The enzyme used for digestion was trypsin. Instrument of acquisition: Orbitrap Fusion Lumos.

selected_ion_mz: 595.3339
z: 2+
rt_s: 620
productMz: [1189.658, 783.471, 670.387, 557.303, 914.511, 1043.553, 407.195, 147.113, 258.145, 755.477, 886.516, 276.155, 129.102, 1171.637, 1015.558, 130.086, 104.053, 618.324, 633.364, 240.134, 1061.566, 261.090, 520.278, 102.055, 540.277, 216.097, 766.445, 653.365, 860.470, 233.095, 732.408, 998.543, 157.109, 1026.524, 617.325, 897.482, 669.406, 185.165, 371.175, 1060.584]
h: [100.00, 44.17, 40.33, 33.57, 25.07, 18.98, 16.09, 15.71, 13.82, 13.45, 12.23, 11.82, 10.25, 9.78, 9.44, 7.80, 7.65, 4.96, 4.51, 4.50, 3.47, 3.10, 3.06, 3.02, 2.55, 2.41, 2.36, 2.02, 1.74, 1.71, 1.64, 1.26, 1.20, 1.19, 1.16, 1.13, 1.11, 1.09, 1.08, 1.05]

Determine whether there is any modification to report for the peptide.
None to report.

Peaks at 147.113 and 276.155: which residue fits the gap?
The interval measures 129.042 and matches glutamate (E), residue mass 129.043.

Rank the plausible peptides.
1. RTLADIIMEK	99%

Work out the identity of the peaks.
147.113 y1 +K | 276.155 y2 +E | 407.195 y3 +M | 520.278 y4 +I | 633.364 y5 +I | 557.303 b5 | 670.387 b6 +I | 783.471 b7 +I | 914.511 b8 +M | 1043.553 b9 +E | 129.102 y1-18 | 130.086 y1-17 | 258.145 y2-18 | 540.277 b5-17 | 653.365 b6-17 | 766.445 b7-17 | 897.482 b8-17 | 1026.524 b9-17 | 755.477 a7 | 886.516 a8 | 1015.558 a9 | 1189.658 p | 233.095 internal ME-28 | 261.090 internal ME | 102.055 Imm-E | 104.053 Imm-M

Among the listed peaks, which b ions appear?
b5, b6, b7, b8 and b9.